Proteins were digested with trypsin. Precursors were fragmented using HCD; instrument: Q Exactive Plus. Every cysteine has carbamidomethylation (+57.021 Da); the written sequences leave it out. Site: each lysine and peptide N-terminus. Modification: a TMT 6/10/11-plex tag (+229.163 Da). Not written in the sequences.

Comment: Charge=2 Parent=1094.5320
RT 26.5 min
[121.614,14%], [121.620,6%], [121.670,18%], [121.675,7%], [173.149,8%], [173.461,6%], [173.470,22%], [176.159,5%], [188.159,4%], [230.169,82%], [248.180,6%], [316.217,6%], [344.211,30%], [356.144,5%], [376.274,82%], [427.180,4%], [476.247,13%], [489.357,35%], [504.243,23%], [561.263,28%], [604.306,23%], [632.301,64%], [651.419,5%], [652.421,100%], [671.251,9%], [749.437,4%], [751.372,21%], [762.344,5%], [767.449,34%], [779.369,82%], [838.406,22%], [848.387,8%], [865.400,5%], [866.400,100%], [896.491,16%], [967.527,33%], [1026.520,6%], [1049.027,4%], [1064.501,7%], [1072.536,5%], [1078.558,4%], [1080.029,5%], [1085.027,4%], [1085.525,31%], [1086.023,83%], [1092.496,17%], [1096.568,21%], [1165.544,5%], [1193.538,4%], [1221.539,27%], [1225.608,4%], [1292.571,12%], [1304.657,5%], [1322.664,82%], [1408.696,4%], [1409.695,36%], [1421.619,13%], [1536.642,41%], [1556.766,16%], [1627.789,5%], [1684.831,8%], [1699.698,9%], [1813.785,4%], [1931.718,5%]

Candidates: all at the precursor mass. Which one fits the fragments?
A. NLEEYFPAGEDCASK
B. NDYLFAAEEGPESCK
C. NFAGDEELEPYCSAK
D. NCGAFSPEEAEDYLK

Which one? D, NCGAFSPEEAEDYLK.

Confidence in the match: secure
Labelled peaks:
cleaved tag 230.169
a1 316.217
b1 344.211
PEE internal 356.144
y1 376.274
PEEA internal 427.180
a2 476.247
y2 489.357
b2 504.243
b3 561.263
y8-18(2+) 604.306
b4 632.301
y3 652.421
PEEAED internal 671.251
y4-18 749.437
a5 751.372
b5-17 762.344
y4 767.449
b5 779.369
a6 838.406
b6-18 848.387
b6 866.400
y5 896.491
y6 967.527
a8 1064.501
y7-18 1078.558
precursor-18(2+) 1085.525
precursor-17(2+) 1086.023
b8 1092.496
y7 1096.568
a9 1193.538
b9 1221.539
y8 1225.608
b10 1292.571
y9-18 1304.657
y9 1322.664
y10 1409.695
b11 1421.619
b12 1536.642
y11 1556.766
y12 1627.789
y13 1684.831
b13 1699.698